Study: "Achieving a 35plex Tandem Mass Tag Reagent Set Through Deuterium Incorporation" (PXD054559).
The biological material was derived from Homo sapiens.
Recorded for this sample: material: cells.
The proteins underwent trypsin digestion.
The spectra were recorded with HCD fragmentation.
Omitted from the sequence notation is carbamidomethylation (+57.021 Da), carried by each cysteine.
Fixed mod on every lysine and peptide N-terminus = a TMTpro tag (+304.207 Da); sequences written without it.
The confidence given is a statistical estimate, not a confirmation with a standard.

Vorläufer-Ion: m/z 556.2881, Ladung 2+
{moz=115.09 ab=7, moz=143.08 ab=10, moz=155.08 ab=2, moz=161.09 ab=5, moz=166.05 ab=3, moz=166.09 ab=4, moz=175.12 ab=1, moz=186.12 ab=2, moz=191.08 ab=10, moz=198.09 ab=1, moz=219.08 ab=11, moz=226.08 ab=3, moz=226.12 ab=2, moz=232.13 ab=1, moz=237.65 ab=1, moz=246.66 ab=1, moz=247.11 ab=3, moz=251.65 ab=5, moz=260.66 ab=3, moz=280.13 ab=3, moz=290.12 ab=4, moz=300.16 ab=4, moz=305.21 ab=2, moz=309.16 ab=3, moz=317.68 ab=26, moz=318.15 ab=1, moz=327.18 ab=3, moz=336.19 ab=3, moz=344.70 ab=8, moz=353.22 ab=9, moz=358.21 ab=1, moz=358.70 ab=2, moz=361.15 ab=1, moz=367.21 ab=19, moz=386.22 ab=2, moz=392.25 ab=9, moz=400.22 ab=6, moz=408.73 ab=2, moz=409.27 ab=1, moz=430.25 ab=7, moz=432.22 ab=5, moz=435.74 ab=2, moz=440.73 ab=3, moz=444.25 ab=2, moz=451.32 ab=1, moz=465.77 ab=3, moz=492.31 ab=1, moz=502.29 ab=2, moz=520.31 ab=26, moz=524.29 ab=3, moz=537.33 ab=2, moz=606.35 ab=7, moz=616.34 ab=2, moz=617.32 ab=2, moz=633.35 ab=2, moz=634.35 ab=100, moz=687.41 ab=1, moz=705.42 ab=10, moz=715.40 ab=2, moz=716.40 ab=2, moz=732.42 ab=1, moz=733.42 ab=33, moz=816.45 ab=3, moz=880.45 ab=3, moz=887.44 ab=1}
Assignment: SQNVM[+15.9949]AAA (prob. 0.99)
PTMs: oxidation on M5
Chemical formula: C39[13C]7H79N11[15N]2O16S
Bond coverage: 6 of 7
Organism: Homo sapiens
Neutral mass: 1110.562 Da
Order not shown by the fragments: none
Marked peaks:
143.08 → y2-H2O
161.09 → y2
191.08 → int M[+15.9949]A-CO
219.08 → int M[+15.9949]A
232.13 → y3
247.11 → int VM[+15.9949]
290.12 → int M[+15.9949]AA
305.21 → tag ion
318.15 → int VM[+15.9949]A
361.15 → y4-H2O
392.25 → b1
492.31 → a2
502.29 → b2-H2O
520.31 → b2
524.29 → parent-CH4SO^2
606.35 → a3
616.34 → b3-H2O
617.32 → b3-NH3
634.35 → b3
705.42 → a4
715.40 → b4-H2O
716.40 → b4-NH3
733.42 → b4
816.45 → b5-CH4SO
880.45 → b5